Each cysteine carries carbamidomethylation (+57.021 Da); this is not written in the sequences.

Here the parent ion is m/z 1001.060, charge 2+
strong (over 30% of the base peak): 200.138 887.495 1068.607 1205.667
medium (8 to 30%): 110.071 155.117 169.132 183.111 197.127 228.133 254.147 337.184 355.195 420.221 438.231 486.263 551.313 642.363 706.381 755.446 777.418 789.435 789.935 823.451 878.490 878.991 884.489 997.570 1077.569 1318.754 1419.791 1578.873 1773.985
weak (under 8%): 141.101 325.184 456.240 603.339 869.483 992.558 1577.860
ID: NIPVGTTIHAIELRPGGGAK
ID confidence: 0.99
Chemical formula: C88H149N27O26
Calculated mass: 2000.1167 Da
Share of listed intensity explained: 82%
Bonds covered: 12 of 19
From protein: Large ribosomal subunit protein uL2 (rplB, Q9L0D7)
Organism: Streptomyces coelicolor
Measured neutral mass: 2000.105 Da
Annotation:
110.071  imm(H)
169.132  internal-PV-28
197.127  internal-PV
200.138  a2
228.133  b2
254.147  internal-PVG
325.184  b3
355.195  internal-PVGT
456.240  internal-PVGTT
486.263  y6
603.339  y12^2
642.363  y7
755.446  y8
789.435  y16^2
789.935  y16^2 iso1
878.490  y18-18^2
878.991  y18-18^2 iso1
884.489  y9
887.495  y18^2
997.570  y10
1068.607  y11
1205.667  y12
1318.754  y13
1419.791  y14
1577.860  y16
1578.873  y16 iso1
1773.985  y18

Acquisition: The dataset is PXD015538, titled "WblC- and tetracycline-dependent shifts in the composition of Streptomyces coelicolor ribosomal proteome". Organism: Streptomyces coelicolor A3(2). The sample: strain: A3(2); material: 70S ribosome fraction; genotype: wild type; treatment: untreated. Digested with trypsin. Recorded with HCD fragmentation (instrument: Q Exactive).